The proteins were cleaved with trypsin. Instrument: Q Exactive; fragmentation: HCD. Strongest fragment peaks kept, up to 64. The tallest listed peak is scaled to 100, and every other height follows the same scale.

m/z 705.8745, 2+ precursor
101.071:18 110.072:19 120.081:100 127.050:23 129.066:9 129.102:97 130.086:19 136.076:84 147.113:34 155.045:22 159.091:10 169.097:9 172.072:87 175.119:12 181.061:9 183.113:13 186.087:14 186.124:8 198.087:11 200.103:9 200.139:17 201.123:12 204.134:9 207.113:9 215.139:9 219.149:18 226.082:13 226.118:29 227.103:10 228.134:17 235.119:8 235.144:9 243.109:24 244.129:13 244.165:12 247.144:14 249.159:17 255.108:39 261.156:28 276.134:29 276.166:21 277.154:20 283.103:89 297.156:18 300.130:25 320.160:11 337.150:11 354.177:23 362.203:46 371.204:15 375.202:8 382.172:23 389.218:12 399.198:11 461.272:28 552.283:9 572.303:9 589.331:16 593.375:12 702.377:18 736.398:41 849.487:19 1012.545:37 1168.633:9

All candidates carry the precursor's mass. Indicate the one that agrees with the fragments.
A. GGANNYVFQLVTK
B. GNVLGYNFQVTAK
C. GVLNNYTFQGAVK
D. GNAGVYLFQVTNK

Which one? D, GNAGVYLFQVTNK.

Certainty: confident, 99%
Assigned peaks: {"101.071": "imm(Q)", "120.081": "imm(F)", "129.066": "internal-AG", "129.102": "y1-18", "130.086": "y1-17", "136.076": "imm(Y)", "147.113": "y1", "155.045": "b2-17", "172.072": "b2", "183.113": "internal-VT-18", "186.087": "internal-NA", "200.139": "internal-QV-28", "201.123": "internal-VT", "226.082": "b3-17", "228.134": "internal-QV", "243.109": "b3", "244.129": "y2-17", "249.159": "internal-YL-28", "261.156": "y2", "276.134": "internal-FQ", "277.154": "internal-YL", "283.103": "b4-17", "300.130": "b4", "320.160": "internal-GVY", "362.203": "y3", "371.204": "a5", "375.202": "internal-FQV", "382.172": "b5-17", "389.218": "internal-LFQ", "399.198": "b5", "461.272": "y4", "552.283": "internal-YLFQ", "572.303": "y5-17", "589.331": "y5", "736.398": "y6", "849.487": "y7", "1012.545": "y8", "1168.633": "y10"}